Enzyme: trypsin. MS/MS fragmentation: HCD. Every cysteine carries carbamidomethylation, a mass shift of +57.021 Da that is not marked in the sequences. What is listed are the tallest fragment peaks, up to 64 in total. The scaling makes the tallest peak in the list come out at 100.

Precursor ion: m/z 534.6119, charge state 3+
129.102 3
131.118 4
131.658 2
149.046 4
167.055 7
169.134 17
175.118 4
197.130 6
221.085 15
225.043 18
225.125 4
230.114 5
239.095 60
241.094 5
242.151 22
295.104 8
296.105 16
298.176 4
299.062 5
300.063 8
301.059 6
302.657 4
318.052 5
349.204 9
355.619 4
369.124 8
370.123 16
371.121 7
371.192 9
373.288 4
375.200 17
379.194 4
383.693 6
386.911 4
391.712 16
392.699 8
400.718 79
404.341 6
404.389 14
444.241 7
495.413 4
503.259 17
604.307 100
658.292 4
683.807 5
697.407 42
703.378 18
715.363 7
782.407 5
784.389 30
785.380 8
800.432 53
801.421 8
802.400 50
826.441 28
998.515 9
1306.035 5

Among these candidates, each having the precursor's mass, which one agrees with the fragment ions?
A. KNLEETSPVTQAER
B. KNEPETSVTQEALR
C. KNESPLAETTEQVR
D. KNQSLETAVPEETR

A - KNLEETSPVTQAER. Matched b and y ions by option: 12 for A, 1 for B, 2 for C and 2 for D.

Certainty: secure
Peaks accounted for:
y(5)	604.307
y(7)(2+)	400.718
y(7)	800.432
b(7)	802.400
b(7)-H2O	784.389
y(6)	703.378
internal PV-CO	169.134
y(3)	375.200
y(4)	503.259
y(7)-H2O(2+)	391.712
b(9)	998.515
b(7)-H2O(2+)	392.699
b(7)-NH3	785.380
b(6)	715.363
y(8)(2+)	444.241
internal PV	197.130
y(7)-H2O	782.407
internal TQ	230.114
y(1)	175.118
y(5)(2+)	302.657
internal PVT	298.176